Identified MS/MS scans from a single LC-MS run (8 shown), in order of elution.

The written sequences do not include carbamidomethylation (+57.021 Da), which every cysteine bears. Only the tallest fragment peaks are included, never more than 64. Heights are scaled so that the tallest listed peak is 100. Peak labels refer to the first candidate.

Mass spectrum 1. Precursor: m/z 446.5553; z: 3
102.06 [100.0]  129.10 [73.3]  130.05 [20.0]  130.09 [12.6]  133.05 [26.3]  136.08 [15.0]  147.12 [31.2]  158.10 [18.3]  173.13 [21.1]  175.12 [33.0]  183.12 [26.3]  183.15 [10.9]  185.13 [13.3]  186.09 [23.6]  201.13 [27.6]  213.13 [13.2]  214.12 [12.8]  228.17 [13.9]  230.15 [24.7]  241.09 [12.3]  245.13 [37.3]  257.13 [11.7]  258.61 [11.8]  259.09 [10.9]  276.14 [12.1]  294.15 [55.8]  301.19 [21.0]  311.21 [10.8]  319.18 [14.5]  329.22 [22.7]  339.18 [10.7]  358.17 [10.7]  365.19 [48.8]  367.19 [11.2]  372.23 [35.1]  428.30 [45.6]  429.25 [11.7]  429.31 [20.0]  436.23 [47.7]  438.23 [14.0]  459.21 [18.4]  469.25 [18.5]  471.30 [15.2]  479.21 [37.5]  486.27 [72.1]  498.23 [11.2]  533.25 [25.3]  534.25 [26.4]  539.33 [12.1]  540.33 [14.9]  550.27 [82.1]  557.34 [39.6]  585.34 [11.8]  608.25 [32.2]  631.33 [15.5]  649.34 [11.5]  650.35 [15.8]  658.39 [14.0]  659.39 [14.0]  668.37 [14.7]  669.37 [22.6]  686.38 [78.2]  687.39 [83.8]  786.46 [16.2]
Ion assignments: 102.06 (immonium E); 479.21 (y4); 245.13 (y2-NH3); 175.12 (y1); 608.25 (y5); 133.05 (immonium C(cam)); 183.12 (b2-NH3); 158.10 (y1-NH3); 631.33 (b6); 471.30 (b5); 319.18 (y3)
ID: KASLACVECGSR - 0.90
Further peaks fit a co-eluting peptide: KVTVEEVNAAM[Oxidation]K (3+), giving 147.12 (y1); 228.17 (b2); 294.15 (y2); 329.22 (b3); 365.19 (y3); 428.30 (b4); 436.23 (y4); 550.27 (y5); 557.34 (b5); 649.34 (y6); 686.38 (b6)

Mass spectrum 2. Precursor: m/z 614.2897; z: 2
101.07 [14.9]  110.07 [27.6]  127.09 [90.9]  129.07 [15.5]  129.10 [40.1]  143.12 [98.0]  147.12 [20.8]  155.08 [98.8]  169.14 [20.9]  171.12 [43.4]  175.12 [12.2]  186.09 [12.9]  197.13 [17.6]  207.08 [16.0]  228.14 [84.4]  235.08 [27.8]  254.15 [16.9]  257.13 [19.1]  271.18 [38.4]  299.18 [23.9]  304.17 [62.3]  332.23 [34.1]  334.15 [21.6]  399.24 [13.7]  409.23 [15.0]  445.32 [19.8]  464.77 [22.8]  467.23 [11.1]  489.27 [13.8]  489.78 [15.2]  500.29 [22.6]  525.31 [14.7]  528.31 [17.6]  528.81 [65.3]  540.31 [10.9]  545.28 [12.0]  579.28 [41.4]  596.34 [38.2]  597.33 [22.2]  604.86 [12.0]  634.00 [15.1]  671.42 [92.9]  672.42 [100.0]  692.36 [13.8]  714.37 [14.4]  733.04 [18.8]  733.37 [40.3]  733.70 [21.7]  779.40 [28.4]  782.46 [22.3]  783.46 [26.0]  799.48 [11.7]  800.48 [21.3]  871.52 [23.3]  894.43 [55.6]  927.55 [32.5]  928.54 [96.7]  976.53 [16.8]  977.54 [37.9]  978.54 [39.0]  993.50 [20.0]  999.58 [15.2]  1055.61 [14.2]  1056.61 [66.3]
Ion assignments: 894.43 (y8); 579.28 (y5); 779.40 (y7); 235.08 (b2); 334.15 (b3); 993.50 (y9); 207.08 (a2); 692.36 (y6); 175.12 (y1)
ID: M[Oxidation]SVDSISETSR - 0.90

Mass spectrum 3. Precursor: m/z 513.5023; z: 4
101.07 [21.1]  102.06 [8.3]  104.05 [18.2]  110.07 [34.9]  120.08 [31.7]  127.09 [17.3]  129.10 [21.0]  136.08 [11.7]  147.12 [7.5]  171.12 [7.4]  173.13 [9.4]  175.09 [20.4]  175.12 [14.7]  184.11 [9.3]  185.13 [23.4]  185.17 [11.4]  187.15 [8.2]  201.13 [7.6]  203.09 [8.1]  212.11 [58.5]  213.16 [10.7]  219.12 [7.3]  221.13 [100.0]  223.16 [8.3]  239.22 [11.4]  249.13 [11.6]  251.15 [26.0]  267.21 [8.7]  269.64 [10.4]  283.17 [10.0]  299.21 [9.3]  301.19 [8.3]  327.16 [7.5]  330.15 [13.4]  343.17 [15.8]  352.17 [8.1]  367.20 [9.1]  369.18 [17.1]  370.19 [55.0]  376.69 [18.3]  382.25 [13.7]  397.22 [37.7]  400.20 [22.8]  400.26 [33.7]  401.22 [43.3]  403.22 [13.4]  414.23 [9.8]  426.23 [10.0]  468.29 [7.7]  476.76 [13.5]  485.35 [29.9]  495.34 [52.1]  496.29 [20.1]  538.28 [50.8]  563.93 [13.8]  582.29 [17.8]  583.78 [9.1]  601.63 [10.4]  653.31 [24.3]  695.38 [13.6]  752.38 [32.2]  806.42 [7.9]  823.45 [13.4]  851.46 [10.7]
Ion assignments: 221.13 (a2); 538.28 (y4); 401.22 (y3); 110.07 (immonium H); 752.38 (y6); 120.08 (immonium F); 653.31 (y5); 101.07 (immonium Q); 376.69 (y6++); 175.12 (y1); 563.93 (y15+++); 476.76 (y8++); 249.13 (b2); 851.46 (y7); 269.64 (y4++); 601.63 (y16+++); 426.23 (y7++); 102.06 (immonium E); 327.16 (y5++)
ID: TFLHNQGGDETVVDHPER - 0.90
Further peaks fit a co-eluting peptide: AMQISQYGK (2+), giving 147.12 (y1); 203.09 (b2); 367.20 (y3); 582.29 (y5); 695.38 (y6); 823.45 (y7)

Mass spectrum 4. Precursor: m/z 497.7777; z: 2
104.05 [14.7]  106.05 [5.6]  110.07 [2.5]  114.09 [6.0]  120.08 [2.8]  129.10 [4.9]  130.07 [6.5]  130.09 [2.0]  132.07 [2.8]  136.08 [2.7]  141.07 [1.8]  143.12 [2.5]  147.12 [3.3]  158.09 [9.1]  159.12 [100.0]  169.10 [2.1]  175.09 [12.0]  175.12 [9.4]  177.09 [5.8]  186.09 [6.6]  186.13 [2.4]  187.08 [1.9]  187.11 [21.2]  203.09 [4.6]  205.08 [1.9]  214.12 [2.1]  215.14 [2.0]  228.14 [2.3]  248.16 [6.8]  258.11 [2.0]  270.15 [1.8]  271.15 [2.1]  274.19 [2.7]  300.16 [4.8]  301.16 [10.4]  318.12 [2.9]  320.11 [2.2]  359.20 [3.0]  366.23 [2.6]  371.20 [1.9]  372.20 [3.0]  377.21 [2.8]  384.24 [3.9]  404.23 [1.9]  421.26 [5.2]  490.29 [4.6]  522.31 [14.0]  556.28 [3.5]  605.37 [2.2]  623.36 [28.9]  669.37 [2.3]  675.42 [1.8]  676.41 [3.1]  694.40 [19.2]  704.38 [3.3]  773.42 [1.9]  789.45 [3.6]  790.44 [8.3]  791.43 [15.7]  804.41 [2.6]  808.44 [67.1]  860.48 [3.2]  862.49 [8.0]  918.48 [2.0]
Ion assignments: 159.12 (a2); 808.44 (y7); 623.36 (y5); 187.11 (b2); 694.40 (y6); 522.31 (y4); 301.16 (b3); 175.12 (y1); 158.09 (y1-NH3); 186.09 (NA internal); 421.26 (y3); 556.28 (b6-H2O); 372.20 (b4); 120.08 (immonium F); 274.19 (y2); 186.13 (VN-CO internal); 169.10 (b2-H2O); 214.12 (VN internal); 404.23 (y3-NH3)
ID: SVNATTFVR - 0.99
Further peaks fit a co-eluting peptide: MADAIIETK (2+), giving 147.12 (y1); 203.09 (b2); 248.16 (y2); 318.12 (b3); 377.21 (y3); 490.29 (y4); 789.45 (y7); 860.48 (y8)

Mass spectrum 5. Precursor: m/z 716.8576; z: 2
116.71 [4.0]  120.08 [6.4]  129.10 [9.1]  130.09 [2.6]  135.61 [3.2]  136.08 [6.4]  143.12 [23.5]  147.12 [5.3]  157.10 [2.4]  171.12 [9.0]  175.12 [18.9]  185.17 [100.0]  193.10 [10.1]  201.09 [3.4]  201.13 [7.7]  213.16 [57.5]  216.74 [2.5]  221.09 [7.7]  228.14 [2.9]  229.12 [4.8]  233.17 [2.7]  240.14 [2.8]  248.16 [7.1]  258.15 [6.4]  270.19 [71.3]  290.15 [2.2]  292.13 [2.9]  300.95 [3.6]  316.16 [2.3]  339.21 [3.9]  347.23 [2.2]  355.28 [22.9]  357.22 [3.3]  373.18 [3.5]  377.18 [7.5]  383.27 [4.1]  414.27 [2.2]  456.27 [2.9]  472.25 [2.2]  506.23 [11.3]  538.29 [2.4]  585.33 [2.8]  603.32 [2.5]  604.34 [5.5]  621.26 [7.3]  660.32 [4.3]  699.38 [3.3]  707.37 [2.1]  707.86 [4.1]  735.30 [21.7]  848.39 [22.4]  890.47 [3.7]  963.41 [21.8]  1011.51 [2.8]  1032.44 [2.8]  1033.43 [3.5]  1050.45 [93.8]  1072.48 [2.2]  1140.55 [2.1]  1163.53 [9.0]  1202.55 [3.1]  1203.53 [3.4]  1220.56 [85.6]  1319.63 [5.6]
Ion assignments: 185.17 (a2); 1050.45 (y9); 1220.56 (y11); 270.19 (b3); 213.16 (b2); 143.12 (GI-CO internal); 355.28 (a4); 848.39 (y7); 963.41 (y8); 735.30 (y6); 175.12 (y1); 506.23 (y4); 129.10 (VG-CO internal); 171.12 (GI internal); 1163.53 (y10); 201.13 (IS internal); 377.18 (y3); 621.26 (y5); 258.15 (GIS internal); 1319.63 (y12); 229.12 (DL internal); 660.32 (y12++); 383.27 (b4); 707.86 (parent-H2O++); 1033.43 (y9-NH3); 373.18 (GISD internal); 1203.53 (y11-NH3); 1202.55 (y11-H2O); 228.14 (LN internal); 585.33 (b6); 1032.44 (y9-H2O); 240.14 (GIS-H2O internal); 157.10 (VG internal); 316.16 (ISD internal); 290.15 (y2)
ID: IVGISDLNDESDR - 0.99

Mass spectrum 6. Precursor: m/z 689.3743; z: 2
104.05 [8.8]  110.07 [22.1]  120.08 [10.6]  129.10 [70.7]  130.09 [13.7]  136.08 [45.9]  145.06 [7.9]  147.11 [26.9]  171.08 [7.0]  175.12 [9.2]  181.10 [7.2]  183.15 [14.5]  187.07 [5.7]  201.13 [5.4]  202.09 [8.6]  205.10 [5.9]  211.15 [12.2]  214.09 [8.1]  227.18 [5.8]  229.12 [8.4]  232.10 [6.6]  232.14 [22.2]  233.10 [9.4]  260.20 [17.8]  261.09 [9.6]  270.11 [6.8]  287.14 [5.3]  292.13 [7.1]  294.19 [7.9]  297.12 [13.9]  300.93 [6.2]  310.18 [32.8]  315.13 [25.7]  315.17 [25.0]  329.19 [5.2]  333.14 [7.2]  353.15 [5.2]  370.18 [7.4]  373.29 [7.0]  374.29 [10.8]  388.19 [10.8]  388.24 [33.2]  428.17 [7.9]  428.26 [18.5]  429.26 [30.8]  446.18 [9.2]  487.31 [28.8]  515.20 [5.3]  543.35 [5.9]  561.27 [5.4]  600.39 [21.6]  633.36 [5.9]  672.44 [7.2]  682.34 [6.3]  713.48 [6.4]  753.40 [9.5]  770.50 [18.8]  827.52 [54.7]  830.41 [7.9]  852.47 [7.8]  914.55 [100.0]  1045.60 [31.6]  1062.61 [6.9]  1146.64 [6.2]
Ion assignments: 914.55 (y10); 827.52 (y9); 388.24 (y4); 1045.60 (y11); 487.31 (y5); 315.13 (b4-H2O); 315.17 (SGGL internal); 232.14 (y2); 600.39 (y6); 770.50 (y8); 233.10 (TM internal); 446.18 (b5-H2O); 175.12 (y1); 104.05 (immonium M); 202.09 (SGG internal); 214.09 (b3-H2O); 145.06 (b2); 333.14 (b4); 232.10 (b3); 713.48 (y7); 1146.64 (y12); 205.10 (TM-CO internal); 227.18 (LI internal)
ID: SGSTMSGGLIVGVGR - 0.99

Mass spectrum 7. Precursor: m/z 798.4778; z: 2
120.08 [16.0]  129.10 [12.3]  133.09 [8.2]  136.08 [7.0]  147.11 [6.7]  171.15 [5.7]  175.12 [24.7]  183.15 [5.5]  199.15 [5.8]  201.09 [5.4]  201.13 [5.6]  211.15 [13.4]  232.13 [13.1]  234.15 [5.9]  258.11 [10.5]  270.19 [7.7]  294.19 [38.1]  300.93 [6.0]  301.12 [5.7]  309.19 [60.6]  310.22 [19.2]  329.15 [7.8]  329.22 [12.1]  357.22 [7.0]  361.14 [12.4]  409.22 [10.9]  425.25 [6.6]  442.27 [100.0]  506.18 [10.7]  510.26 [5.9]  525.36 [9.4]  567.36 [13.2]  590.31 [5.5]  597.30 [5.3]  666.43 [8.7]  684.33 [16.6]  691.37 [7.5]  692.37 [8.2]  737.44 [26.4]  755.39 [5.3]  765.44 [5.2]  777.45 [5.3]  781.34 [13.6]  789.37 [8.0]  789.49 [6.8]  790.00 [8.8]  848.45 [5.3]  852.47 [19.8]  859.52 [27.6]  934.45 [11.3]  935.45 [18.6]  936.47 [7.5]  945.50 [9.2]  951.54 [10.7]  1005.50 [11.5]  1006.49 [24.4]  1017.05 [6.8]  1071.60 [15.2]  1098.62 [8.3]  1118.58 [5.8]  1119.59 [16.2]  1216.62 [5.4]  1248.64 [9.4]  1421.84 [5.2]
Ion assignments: 859.52 (y8); 737.44 (b7); 175.12 (y1); 1071.60 (y10); 525.36 (b5); 270.19 (b3); 199.15 (b2); 171.15 (a2); 1421.84 (b14)
ID: VVAVRPDGSLNISLR - 0.90
Further peaks fit a co-eluting peptide: SSTAELANETCAAIR (2+), giving 590.31 (y5); 691.37 (y6); 934.45 (y8); 1005.50 (y9); 1118.58 (y10)

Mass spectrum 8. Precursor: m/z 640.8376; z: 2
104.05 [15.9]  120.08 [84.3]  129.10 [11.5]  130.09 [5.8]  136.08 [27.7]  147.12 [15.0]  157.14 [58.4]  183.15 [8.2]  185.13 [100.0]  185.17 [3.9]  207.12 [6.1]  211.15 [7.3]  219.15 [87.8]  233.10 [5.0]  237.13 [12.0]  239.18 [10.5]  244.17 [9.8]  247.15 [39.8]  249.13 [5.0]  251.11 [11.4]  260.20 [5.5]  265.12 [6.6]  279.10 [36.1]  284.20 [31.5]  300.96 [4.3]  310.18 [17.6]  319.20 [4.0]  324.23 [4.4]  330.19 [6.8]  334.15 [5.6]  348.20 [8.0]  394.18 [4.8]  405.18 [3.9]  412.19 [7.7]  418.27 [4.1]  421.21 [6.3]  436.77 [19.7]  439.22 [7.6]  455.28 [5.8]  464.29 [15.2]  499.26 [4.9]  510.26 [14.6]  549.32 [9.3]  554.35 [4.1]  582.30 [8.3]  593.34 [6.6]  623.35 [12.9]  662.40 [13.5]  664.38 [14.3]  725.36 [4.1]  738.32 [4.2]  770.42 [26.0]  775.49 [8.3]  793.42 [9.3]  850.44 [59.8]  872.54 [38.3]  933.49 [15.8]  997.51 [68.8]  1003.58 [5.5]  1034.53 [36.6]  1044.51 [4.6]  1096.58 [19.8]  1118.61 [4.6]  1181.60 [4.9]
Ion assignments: 219.15 (a2); 120.08 (immonium F); 247.15 (b2); 1034.53 (y8); 136.08 (immonium Y); 770.42 (y6); 310.18 (y2); 933.49 (y7); 147.12 (y1); 510.26 (y4); 623.35 (y5); 129.10 (y1-H2O); 582.30 (y9-H2O++); 348.20 (b3); 412.19 (FTY internal); 439.22 (y3); 330.19 (b3-H2O); 421.21 (y3-H2O); 130.09 (y1-NH3); 1181.60 (y9); 394.18 (FTY-H2O internal)
ID: VFTYFLAEYK - 0.90
Further peaks fit a co-eluting peptide: YDMPIIMVTAK (2+), giving 279.10 (b2); 319.20 (y3); 418.27 (y4); 549.32 (y5); 662.40 (y6); 775.49 (y7); 872.54 (y8); 1003.58 (y9); 1118.61 (y10)

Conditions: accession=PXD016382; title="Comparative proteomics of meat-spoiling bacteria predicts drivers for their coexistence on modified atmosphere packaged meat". Sample conditions: material: bacterial cells; medium: meat simulation medium; time: exponential growth phase. Proteins were cut into peptides with trypsin. Spectra from Q Exactive HF-X, fragmentation method HCD.